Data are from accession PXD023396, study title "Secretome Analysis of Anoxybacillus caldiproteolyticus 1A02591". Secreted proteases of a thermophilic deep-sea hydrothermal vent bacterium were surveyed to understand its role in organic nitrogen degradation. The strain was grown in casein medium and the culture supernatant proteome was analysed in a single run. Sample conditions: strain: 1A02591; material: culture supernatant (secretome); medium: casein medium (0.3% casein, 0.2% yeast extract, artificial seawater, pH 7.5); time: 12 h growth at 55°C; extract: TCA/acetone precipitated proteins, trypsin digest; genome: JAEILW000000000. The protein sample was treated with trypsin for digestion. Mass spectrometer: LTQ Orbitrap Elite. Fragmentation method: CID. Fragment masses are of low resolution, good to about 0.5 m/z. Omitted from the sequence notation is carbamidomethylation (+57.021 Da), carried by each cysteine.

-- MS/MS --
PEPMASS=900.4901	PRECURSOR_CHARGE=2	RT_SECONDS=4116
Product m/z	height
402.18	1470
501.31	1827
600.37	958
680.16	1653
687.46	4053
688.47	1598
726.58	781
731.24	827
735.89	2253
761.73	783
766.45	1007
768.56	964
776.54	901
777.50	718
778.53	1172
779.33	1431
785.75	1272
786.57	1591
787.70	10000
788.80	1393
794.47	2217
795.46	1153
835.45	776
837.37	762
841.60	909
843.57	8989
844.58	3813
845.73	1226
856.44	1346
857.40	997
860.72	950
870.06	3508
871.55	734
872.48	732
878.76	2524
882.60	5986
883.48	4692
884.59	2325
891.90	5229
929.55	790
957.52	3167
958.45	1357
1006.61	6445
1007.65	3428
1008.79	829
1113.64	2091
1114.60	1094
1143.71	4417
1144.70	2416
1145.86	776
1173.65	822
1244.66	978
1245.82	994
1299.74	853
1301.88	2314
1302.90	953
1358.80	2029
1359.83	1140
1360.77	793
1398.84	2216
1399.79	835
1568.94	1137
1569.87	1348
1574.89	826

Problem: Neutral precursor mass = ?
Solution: In daltons, 1798.966, from (m/z − 1.00728) × 2.

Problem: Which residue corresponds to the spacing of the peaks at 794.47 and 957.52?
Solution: The distance between the peaks is 163.05, which fits the residue mass of tyrosine (Y), 163.06.

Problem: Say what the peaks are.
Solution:
y4: 402.18
y5: 501.31
y6: 600.37
y7: 687.46
y8: 786.57
y9: 843.57
y10: 1006.61
y11: 1143.71
y12: 1244.66
y13: 1301.88
y14: 1358.80
y14++: 680.16
y16++: 787.70
b8: 794.47
b9: 957.52
b11: 1113.64
b13: 1299.74
b14: 1398.84
b16: 1568.94
y8-H2O: 768.56
b8-H2O: 776.54
a8: 766.45
a9: 929.55
precursor-H2O++: 891.90
y7 M+1: 688.47
b8 M+1: 795.46
y9 M+1: 844.58
b9 M+1: 958.45
y10 M+1: 1007.65
b11 M+1: 1114.60
y11 M+1: 1144.70
y13 M+1: 1302.90
y14 M+1: 1359.83
b14 M+1: 1399.79
b16 M+1: 1569.87

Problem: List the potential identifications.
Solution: LISQGGTHYGVSVVGIGR
ID confidence: almost certain